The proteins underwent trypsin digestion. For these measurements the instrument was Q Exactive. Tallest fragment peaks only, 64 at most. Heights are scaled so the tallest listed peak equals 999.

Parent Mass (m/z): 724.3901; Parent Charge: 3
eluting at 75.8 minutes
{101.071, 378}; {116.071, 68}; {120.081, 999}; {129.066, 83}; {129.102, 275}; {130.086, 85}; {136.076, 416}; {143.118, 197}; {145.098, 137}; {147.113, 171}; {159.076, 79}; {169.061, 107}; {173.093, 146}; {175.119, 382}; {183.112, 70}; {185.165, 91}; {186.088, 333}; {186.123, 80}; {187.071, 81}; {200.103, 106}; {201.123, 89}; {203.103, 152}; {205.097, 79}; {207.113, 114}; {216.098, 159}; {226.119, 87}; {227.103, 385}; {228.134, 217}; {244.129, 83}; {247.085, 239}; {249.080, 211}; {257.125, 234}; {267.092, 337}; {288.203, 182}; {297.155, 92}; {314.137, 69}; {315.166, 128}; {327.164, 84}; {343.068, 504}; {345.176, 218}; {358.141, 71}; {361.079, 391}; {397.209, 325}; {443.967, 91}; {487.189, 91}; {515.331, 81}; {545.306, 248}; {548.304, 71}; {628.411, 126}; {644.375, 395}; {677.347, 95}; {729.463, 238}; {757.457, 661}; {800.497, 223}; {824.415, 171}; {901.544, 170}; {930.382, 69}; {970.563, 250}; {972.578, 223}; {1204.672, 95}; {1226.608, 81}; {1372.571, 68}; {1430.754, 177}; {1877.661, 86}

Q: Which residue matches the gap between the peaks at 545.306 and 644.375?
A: For a gap of 99.069, the match is valine (V), with residue mass 99.068.

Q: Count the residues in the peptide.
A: Its length is 21 residues.

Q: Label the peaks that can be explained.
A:
mz,ion
101.071,imm(Q)
120.081,imm(F)
169.061,b2-NH3
175.119,y1
186.088,b2
200.103,internal AAG
226.119,internal AAT-H2O
244.129,internal AAT
257.125,b3
288.203,y2
314.137,internal PES
315.166,internal AATA
397.209,internal GIPE
545.306,y4
644.375,y5
757.457,y6
970.563,y8
1204.672,y10

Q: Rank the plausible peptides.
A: GQAATAAGIPESFNVLVQELR, 0.99

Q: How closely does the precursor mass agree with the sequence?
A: Error in ppm: +4.7 (calculated m/z 724.3867).